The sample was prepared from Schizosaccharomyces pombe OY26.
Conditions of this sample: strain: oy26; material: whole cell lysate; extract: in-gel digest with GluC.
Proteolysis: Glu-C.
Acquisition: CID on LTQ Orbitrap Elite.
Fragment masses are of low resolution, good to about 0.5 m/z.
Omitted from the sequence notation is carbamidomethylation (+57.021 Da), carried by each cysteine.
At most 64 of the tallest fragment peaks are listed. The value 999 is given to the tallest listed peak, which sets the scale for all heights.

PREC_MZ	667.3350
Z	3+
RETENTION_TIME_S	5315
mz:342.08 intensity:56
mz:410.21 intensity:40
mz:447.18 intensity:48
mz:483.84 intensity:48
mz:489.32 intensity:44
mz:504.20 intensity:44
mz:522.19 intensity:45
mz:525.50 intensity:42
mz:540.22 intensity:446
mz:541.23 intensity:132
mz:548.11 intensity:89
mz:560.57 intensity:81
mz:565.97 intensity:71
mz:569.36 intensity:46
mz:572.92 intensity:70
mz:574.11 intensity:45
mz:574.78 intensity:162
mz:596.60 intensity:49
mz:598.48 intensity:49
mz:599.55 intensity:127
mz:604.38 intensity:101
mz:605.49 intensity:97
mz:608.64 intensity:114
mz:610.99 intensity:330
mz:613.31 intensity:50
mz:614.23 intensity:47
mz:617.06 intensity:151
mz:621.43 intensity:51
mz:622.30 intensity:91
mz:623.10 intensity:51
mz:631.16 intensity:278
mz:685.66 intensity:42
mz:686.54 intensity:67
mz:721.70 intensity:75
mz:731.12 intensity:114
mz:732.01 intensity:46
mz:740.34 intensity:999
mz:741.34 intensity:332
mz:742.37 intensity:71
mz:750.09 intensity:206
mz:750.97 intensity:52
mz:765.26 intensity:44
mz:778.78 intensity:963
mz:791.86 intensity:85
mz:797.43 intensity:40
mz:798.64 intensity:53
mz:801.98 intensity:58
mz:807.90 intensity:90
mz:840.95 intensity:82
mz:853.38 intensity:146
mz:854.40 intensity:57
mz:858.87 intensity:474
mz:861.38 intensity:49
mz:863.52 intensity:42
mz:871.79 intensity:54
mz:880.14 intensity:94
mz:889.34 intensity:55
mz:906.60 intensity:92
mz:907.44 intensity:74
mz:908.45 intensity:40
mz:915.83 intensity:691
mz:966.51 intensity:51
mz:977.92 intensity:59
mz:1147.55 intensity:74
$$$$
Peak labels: 342.08 y3, 540.22 y5, 740.34 y7, 853.38 y8, 966.51 y9, 483.84 y9++, 548.11 y10++, 604.38 y11++, 750.09 y14++, 778.78 y15++, 858.87 y16++, 915.83 y17++, 610.99 y17+++, 1147.55 b11, 574.78 b11++, 631.16 b12++, 731.12 b14++, 599.55 b17+++, 522.19 y5-H2O, 613.31 b7-NH3, 622.30 b12-NH3++ or b12-H2O++, 906.60 b9 or y17-H2O++, 741.34 y7 isotope, 854.40 y8 isotope
Sequence: GLNCGGAYLKLLAEPTHGE (high)
PTMs: only the fixed ones; Molecular formula: C87H138N24O28S; Explained intensity: 70%; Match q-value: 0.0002; Protein match: Calnexin homolog (cal1, P36581); Position in protein: 129-147; Organism: Schizosaccharomyces pombe; Order not shown by the fragments: G1-L2, G6-Y8, A13-E14, P15-T16, G18-E19